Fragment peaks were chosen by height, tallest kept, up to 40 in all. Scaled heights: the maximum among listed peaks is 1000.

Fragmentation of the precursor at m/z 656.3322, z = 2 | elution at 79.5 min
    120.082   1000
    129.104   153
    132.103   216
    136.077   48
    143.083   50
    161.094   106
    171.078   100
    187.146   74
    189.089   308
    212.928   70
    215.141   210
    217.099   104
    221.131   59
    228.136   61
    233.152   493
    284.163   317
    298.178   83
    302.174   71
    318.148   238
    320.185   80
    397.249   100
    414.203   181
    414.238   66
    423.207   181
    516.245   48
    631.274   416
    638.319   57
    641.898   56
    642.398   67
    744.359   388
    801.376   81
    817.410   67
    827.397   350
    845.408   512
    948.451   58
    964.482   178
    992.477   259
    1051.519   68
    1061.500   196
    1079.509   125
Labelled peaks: 132.103 y1+; 233.152 y2+; 320.185 y3+; 516.245 b4+; 631.274 b5+; 744.359 b6+; 845.408 b7+; 423.207 b7++; 992.477 b8+; 1079.509 b9+; 215.141 y2-H2O+; 302.174 y3-H2O+; 827.397 b7-H2O+; 414.203 b7-H2O++; 1061.500 b9-H2O+; 817.410 a7+; 964.482 a8+; 1051.519 a9+; 161.094 int. ST-CO; 171.078 int. ST-H2O; 189.089 int. ST; 120.082 Imm-F
Leading candidate: RETEDITFSTL - 0.99
Molecular formula: C56H90N14O22
Calculated monoisotopic mass: 1310.6354 Da
Error: +11.0 ppm
Intensity explained: 76%
Backbone bonds with an ion: 7 of 10
From protein: Glutamine--fructose-6-phosphate aminotransferase [isomerizing] 2 (GFPT2, O94808)
Taxon: Homo sapiens
Observed mass: 1310.650 Da

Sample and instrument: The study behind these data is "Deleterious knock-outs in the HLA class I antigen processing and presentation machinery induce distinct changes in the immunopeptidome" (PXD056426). The sample was sourced from Homo sapiens. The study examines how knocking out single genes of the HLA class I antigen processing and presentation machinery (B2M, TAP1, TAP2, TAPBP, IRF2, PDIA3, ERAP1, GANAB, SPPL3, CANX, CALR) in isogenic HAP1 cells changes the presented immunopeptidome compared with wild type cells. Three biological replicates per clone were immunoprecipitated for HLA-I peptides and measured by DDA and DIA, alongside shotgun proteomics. Recorded for this sample: strain: HAP1; material: cultured cells; extract: HLA class I immunopeptides (W6/32 immunoprecipitation). There was no protease digestion in this experiment. Note that the data were acquired on Q Exactive HF with HCD fragmentation.